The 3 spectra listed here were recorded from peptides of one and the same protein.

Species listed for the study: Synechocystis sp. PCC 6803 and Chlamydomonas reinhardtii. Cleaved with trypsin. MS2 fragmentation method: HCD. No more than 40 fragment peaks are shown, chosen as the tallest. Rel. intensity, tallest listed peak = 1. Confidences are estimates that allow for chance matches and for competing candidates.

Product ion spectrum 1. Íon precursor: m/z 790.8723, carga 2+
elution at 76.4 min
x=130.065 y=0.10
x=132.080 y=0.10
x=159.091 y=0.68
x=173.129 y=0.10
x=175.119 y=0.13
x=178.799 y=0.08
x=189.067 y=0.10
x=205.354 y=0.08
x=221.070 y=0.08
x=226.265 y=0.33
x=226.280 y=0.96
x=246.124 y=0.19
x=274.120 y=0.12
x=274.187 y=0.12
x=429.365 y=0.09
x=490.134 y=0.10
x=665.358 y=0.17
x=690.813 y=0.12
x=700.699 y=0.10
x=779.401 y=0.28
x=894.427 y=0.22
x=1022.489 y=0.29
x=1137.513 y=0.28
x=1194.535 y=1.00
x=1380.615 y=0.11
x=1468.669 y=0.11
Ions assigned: 1194.54 [y10]; 159.09 [immonium W]; 1022.49 [y8]; 779.40 [y6]; 1137.51 [y9]; 894.43 [y7]; 246.12 [int SW-CO]; 665.36 [y5]; 175.12 [y1]; 690.81 [y11²⁺]; 274.19 [y2]; 274.12 [int SW]; 1380.62 [y11]; 173.13 [a2]
Top candidate: ISWGDQDNYEVVR
Match probability: 99%
Close rivals: nothing close

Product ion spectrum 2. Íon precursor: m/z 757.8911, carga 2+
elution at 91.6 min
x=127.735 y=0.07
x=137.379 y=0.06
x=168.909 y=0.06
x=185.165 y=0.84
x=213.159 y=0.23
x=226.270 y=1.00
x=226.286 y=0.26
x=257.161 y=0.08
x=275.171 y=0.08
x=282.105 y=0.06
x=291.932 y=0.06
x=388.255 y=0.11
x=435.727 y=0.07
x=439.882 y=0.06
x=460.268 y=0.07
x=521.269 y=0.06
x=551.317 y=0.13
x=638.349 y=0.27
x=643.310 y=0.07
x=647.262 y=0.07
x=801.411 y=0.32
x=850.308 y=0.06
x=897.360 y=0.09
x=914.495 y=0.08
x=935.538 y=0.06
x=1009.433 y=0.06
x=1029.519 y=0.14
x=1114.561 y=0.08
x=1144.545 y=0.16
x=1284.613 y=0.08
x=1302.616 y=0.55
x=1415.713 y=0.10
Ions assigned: 185.17 [a2]; 1302.62 [y11]; 801.41 [y6]; 638.35 [y5]; 213.16 [b2]; 1144.55 [y9]; 1029.52 [y8]; 551.32 [y4]; 388.26 [y3]; 1415.71 [y12]; 257.16 [y2-H2O]; 914.50 [y7]; 275.17 [y2]; 1284.61 [y11-H2O]
Top candidate: VLGTDDLYSYLQK
Match probability: 99%
Close rivals: nothing close

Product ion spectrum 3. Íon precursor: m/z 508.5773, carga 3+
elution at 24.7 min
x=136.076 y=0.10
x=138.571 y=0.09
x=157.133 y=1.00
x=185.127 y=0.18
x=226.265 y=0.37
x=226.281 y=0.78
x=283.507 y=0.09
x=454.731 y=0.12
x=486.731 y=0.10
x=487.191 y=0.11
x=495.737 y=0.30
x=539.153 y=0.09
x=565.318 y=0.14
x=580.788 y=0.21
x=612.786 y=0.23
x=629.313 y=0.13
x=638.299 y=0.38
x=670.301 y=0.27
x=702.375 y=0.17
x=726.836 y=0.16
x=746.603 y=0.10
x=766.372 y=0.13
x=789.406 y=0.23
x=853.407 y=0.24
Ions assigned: 157.13 [a2]; 638.30 [y11-CH4SO²⁺]; 495.74 [y8²⁺]; 670.30 [y11²⁺]; 853.41 [y7]; 789.41 [y7-CH4SO]; 612.79 [y10²⁺]; 580.79 [y10-CH4SO²⁺]; 185.13 [b2]; 702.38 [y6-CH4SO]; 726.84 [y12²⁺]; 565.32 [y5-CH4SO]; 766.37 [y6]; 629.31 [y5]; 487.19 [int DYAH]; 136.08 [immonium Y]; 486.73 [y8-H2O²⁺]
Top candidate: ALDYAHSHGIM[Oxidation]HR
Match probability: 99%
Close rivals: nothing close

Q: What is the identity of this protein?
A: non-specific serine/threonine protein kinase (CHLRE_14g619166v5, A0A2K3CXV1, Chlamydomonas reinhardtii).

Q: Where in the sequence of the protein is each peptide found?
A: ISWGDQDNYEVVR (41-53), ALDYAHSHGIMHR (153-165), VLGTDDLYSYLQK (221-233).

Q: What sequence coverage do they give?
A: Residues covered: 39; residues in the protein: 322; coverage: 12%.